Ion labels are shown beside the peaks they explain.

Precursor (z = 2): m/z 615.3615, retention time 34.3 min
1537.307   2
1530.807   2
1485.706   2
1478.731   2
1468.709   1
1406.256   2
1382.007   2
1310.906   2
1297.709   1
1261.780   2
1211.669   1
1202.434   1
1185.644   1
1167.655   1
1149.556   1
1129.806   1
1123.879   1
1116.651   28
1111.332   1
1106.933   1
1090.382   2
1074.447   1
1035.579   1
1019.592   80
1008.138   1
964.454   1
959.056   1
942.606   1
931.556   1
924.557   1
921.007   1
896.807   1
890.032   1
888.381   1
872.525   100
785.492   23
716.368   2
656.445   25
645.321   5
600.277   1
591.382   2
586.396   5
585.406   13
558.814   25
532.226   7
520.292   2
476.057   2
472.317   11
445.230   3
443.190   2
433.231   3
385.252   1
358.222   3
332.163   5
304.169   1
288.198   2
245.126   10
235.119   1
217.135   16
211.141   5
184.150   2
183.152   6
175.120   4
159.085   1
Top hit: none found
Observed mass: 1228.708 Da

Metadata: Digest: trypsin.